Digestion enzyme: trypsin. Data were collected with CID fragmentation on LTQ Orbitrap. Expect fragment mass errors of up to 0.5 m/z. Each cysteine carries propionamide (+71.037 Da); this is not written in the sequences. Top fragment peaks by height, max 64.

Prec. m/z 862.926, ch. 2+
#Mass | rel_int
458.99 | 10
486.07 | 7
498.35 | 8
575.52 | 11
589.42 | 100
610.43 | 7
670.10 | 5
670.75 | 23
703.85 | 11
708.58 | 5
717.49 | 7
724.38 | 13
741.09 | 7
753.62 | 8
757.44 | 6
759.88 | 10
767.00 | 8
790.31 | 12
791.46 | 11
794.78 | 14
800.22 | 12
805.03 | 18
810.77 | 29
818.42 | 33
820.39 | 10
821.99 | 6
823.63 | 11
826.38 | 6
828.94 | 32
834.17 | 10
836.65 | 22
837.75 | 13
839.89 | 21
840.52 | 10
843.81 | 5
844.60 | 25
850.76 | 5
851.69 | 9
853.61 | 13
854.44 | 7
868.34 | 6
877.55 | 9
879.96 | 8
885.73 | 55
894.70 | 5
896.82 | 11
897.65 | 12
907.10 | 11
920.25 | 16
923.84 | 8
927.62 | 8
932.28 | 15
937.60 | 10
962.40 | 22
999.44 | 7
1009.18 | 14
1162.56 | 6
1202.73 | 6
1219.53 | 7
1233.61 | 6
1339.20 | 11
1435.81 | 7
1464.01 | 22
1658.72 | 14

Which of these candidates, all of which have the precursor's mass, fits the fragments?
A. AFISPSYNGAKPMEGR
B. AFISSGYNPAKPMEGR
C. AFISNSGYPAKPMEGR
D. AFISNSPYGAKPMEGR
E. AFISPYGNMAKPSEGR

Candidate B. Counting the matched b and y ions gives 6 for A, 11 for B, 7 for C, 6 for D and 2 for E.

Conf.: secure
Marked peaks: y(5) 589.42, y(11)^2+ 610.43, b(7)-18 708.58, y(6) 717.49, y(15)-18^2+ 818.42, b(8) 840.52, y(8) 885.73, b(9) 937.60, y(9) 999.44, y(10) 1162.56, y(11)-17 1202.73, y(11) 1219.53, b(12) 1233.61